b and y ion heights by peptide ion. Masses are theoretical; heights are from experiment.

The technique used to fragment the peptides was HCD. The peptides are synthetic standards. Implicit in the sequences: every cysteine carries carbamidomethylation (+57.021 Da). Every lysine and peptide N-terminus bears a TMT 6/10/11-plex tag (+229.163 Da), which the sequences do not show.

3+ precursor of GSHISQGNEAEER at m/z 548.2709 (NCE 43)
175.1190	30	y1
256.1450	19	b3 2+
287.1917	6	b1
304.1616	27	y2
356.2030	12	b5 2+
374.2237	42	b2
420.2323	4	b6 2+
504.2412	16	y4
511.2826	100	b3
624.3667	6	b4
711.3987	5	b5
804.3483	26	y7
932.4068	5	y8
1019.4388	22	y9

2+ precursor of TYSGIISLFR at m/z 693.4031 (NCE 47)
175.1190	100	y1
322.1874	15	y2
331.2179	44	b1
435.2714	8	y3
494.2812	18	b2
522.3035	9	y4
581.3132	19	b3
635.3875	5	y5
638.3347	87	b4
748.4716	2	y6
751.4188	53	b5
805.4930	5	y7
864.5028	11	b6
892.5251	5	y8
951.5349	6	b7
1055.5884	5	y9

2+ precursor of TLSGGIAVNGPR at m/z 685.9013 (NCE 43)
175.1190	70	y1
272.1717	27	y2
329.1932	26	y3
331.2179	100	b1
443.2361	15	y4
444.3019	28	b2
531.3340	19	b3
542.3045	9	y5
588.3555	10	b4
613.3416	9	y6
645.3769	78	b5
758.4610	45	b6
829.4981	42	b7
840.4686	8	y9
927.5007	18	y10
1040.5847	8	y11
1042.6094	19	b9
1196.6836	13	b11

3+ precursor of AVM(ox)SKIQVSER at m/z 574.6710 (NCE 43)
175.1190	100	y1
301.2073	59	b1
304.1616	9	y2
391.1936	12	y3
400.2757	30	b2
490.2620	9	y4
496.3042	14	b5 2+
544.8349	39	y7 2+
552.8462	7	b6 2+
588.3509	17	y8 2+
616.8755	9	b7 2+
618.3206	9	y5
666.4097	2	b8 2+
709.9257	1	b9 2+
731.4046	8	y6
1175.6946	2	y8

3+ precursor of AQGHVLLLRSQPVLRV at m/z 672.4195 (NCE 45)
118.0863	1	y1
274.1874	4	y2
301.2073	17	b1
312.1768	100	b4 2+
361.7110	35	b5 2+
387.2714	3	y3
418.2530	17	b6 2+
429.2659	21	b2
474.7950	8	b7 2+
486.2874	47	b3
531.3371	2	b8 2+
583.3926	11	y5
609.3876	4	b9 2+
623.3463	43	b4
647.4219	2	y11 2+
652.9036	3	b10 2+
711.4512	4	y6
716.9329	12	b11 2+
722.4147	10	b5
765.4593	4	b12 2+
793.9963	1	y14 2+
798.4832	8	y7
814.9935	2	b13 2+
835.4988	5	b6
858.0256	1	y15 2+
871.5356	3	b14 2+
948.5828	3	b7
949.5861	1	b15 2+
1061.6669	1	b8

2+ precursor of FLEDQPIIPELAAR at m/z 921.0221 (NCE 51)
175.1190	78	y1
246.1561	12	y2
317.1932	11	y3
377.2386	100	b1
430.2773	22	y4
490.3227	38	b2
559.3198	2	y5
619.3653	29	b3
656.3726	11	y6
734.3922	62	b4
769.4567	2	y7
862.4508	19	b5
959.5035	2	b6
979.5935	2	y9
1107.6521	1	y10

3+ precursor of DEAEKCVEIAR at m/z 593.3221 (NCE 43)
175.1190	100	y1
246.1561	15	y2
345.1971	55	b1
359.2401	27	y3
474.2397	55	b2
488.2827	8	y4
516.2923	30	b5 2+
545.2769	38	b3
552.8235	1	y7 2+
587.3511	8	y5
596.3076	22	b6 2+
645.8419	4	b7 2+
674.3195	43	b4
710.3632	5	b8 2+
717.3846	1	y10 2+
747.3818	10	y6
802.4237	7	b10 2+

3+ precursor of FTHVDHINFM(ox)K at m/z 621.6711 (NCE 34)
308.1762	5	b3 2+
335.6934	2	y3 2+
357.7104	2	b4 2+
376.2757	23	y1
377.2386	4	b1
415.2239	29	b5 2+
478.2863	7	b2
483.7534	100	b6 2+
517.7864	12	y6 2+
523.3112	8	y2
540.2954	21	b7 2+
575.2999	4	y7 2+
597.3169	27	b8 2+
615.3452	22	b3
670.3796	14	y3
670.8511	5	b9 2+
714.4136	20	b4
744.3688	3	b10 2+
784.4225	32	y4
829.4406	51	b5
897.5065	6	y5
966.4995	6	b6

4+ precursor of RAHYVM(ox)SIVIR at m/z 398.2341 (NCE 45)
175.1190	100	y1
193.6393	8	b1 2+
198.7940	2	b3 3+
229.1579	7	b2 2+
288.2030	32	y2
297.6873	81	b3 2+
379.2190	69	b4 2+
386.2713	9	b1
387.2714	72	y3
428.7532	25	b5 2+
457.3084	14	b2
500.3555	4	y4
587.3875	6	y5
594.3674	27	b3
757.4307	9	b4

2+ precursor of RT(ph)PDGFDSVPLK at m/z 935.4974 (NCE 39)
376.2757	64	y1
386.2713	12	b1
489.3598	9	y2
586.4125	100	y3
685.4810	5	y4
772.5130	17	y5
779.3651	7	b4
1091.6299	10	y8
1303.7096	4	y10

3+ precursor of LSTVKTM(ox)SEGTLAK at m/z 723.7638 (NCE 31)
343.2543	100	b1
376.2757	67	y1
447.3128	67	y2
494.3338	33	b5 2+
544.8576	33	b6 2+
560.3969	33	y3
618.3753	33	b7 2+
630.4024	33	b4
726.4127	67	b9 2+
847.5087	33	y6
914.0185	100	y13 2+
934.5406	33	y7